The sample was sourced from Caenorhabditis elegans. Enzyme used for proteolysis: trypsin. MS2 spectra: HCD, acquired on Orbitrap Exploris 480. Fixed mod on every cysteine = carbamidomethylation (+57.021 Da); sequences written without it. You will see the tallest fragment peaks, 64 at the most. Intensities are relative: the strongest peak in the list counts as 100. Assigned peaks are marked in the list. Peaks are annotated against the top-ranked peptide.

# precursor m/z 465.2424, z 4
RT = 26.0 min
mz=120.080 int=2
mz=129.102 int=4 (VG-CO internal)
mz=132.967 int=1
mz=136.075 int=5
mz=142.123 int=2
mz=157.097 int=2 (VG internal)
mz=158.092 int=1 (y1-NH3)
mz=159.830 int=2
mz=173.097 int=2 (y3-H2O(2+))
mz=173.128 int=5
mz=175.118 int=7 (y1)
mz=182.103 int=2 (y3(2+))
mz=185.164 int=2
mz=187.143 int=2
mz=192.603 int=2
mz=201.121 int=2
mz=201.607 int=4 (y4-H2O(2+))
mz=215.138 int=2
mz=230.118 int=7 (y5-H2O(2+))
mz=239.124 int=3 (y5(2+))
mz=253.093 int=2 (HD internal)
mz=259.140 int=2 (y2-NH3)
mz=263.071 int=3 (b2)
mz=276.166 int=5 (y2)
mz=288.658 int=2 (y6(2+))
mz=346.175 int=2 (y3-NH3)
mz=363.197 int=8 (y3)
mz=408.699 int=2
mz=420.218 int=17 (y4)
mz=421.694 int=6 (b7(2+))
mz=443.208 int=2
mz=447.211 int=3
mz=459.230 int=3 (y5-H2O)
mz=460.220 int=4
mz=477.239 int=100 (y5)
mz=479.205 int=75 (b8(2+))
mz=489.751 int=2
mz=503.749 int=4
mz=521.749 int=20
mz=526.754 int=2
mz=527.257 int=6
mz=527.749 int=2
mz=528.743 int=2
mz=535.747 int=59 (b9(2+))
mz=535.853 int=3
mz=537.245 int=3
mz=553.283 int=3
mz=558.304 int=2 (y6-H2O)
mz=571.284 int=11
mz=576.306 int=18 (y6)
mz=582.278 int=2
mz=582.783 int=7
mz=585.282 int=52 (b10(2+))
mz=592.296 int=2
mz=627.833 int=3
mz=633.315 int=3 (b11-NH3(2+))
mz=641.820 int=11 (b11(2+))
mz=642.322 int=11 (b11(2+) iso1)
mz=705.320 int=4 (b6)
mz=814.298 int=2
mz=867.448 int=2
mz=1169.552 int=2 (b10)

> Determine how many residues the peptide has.
Peptide length = 17 residues.

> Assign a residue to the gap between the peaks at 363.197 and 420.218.
The interval measures 57.021 and matches glycine (G), residue mass 57.021.

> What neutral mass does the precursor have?
First m/z − 1.00728, then × 4: 1856.940 Da.

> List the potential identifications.
M(ox)DKSQVHDIVLVGGSTR
Probability: 99%

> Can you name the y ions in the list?
y1, y2, y3, y4, y5 and y6.

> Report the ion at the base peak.
Peak at m/z 477.239, assigned y5: the last 5 residues (GGSTR), charge 1+.

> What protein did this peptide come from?
Heat shock protein hsp-1 (hsp-1, P09446), residues 327 to 343.

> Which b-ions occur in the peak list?
b2, b6, b7, b8, b9, b10 and b11.